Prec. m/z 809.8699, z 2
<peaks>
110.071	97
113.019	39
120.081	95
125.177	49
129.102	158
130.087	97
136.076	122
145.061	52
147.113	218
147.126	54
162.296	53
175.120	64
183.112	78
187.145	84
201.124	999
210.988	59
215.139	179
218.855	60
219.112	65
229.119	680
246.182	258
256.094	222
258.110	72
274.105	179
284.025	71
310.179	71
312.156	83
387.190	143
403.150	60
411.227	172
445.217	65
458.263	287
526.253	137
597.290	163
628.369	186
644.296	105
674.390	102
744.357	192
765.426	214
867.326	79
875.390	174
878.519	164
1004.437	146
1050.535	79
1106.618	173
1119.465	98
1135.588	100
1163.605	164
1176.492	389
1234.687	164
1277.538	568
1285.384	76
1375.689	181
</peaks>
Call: DIITGDEMFADTYK [99%]
Mods: none; Calculated monoisotopic mass: 1617.7232 Da; Precursor error: +1.2 ppm; Bond coverage: 11 of 13; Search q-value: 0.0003; Observed mass: 1617.725 Da
Fragment assignments:
<peaks>
110.071	97 ?
113.019	39 ?
120.081	95 imm. F
125.177	49 ?
129.102	158 y1-18
130.087	97 y1-17
136.076	122 imm. Y
145.061	52 ?
147.113	218 y1
147.126	54 ?
162.296	53 ?
175.120	64 ?
183.112	78 ?
187.145	84 internal IT-28
201.124	999 a2
210.988	59 ?
215.139	179 internal IT
218.855	60 ?
219.112	65 internal FA
229.119	680 b2
246.182	258 ?
256.094	222 internal TGD-18
258.110	72 ?
274.105	179 internal TGD
284.025	71 ?
310.179	71 y2
312.156	83 ?
387.190	143 internal ITGD
403.150	60 internal TGDE
411.227	172 y3
445.217	65 ?
458.263	287 ?
526.253	137 y4
597.290	163 y5
628.369	186 ?
644.296	105 ?
674.390	102 ?
744.357	192 y6
765.426	214 ?
867.326	79 ?
875.390	174 b8
878.519	164 ?
1004.437	146 y8
1050.535	79 ?
1106.618	173 ?
1119.465	98 y9
1135.588	100 ?
1163.605	164 ?
1176.492	389 y10
1234.687	164 ?
1277.538	568 y11
1285.384	76 ?
1375.689	181 ?
</peaks>

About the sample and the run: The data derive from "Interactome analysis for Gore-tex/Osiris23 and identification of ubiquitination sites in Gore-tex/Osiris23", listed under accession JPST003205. The sample was taken from Drosophila melanogaster. Proteolysis was carried out with trypsin.